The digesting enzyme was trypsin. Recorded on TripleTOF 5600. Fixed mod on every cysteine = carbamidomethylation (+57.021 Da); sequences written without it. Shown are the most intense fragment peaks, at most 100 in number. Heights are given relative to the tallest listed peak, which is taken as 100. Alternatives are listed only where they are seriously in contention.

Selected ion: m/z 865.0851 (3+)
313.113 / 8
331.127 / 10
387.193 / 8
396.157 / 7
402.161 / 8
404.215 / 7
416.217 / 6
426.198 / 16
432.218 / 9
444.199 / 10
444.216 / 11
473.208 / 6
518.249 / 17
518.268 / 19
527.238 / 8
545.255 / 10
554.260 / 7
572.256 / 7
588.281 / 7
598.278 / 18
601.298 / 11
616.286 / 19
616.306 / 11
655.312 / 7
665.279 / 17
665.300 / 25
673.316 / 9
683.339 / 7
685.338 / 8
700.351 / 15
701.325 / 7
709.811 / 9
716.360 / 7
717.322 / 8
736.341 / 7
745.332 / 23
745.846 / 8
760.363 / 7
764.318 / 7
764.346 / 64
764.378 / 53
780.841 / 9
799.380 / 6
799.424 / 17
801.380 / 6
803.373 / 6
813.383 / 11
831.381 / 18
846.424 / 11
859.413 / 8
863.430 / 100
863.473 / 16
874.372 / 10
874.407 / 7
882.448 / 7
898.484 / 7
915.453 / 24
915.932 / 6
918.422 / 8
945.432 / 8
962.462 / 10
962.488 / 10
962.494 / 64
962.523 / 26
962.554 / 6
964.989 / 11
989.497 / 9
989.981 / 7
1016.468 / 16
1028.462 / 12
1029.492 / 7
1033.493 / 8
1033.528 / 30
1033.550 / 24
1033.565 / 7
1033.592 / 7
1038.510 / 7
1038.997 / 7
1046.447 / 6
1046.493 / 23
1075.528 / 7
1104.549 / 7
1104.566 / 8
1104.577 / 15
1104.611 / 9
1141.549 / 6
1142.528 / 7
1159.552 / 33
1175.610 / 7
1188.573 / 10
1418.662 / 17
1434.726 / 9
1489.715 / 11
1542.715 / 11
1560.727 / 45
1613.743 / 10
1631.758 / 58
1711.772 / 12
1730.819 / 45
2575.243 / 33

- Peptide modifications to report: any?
  Yes. Modification entry: oxidation on M23.

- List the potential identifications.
  GDGTITAGSASQISDGAAAVVVM(+15.99)NQEK, probability 0.99

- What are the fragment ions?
  404.215 = y3+ | 518.249 = y4+ | 665.300 = y5+ | 764.346 = y6+ | 863.430 = y7+ | 432.218 = y7++ | 962.494 = y8+ | 1033.528 = y9+ | 1104.577 = y10+ | 1175.610 = y11+ | 989.497 = y20++ | 1075.528 = y22++ | 331.127 = b4+ | 444.216 = b5+ | 545.255 = b6+ | 616.286 = b7+ | 673.316 = b8+ | 831.381 = b10+ | 918.422 = b11+ | 1046.493 = b12+ | 1159.552 = b13+ | 1418.662 = b16+ | 1560.727 = b18+ | 1631.758 = b19+ | 1730.819 = b20+ | 387.193 = y3-NH3+ | 601.298 = y5-CH4SO+ | 1016.468 = y21-NH3++ | 313.113 = b4-H2O+ | 426.198 = b5-H2O+ | 527.238 = b6-H2O+ | 598.278 = b7-H2O+ | 655.312 = b8-H2O+ | 813.383 = b10-H2O+ | 1028.462 = b12-H2O+ | 1141.549 = b13-H2O+ | 1142.528 = b13-NH3+ | 1542.715 = b18-H2O+ | 1613.743 = b19-H2O+ | 416.217 = a5+ | 859.413 = precursor-NH3+++

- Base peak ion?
  That peak, m/z 863.430, is y7+: the last 7 residues (VVMNQEK), charge 1+.

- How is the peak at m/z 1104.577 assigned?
  At m/z 1104.577 the ion is y10+, which denotes the last 10 residues (AAVVVMNQEK), charge 1+.

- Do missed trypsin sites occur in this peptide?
  It has none.

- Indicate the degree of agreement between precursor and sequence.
  Compared with the calculated m/z (865.0852), the error amounts to -0.1 ppm.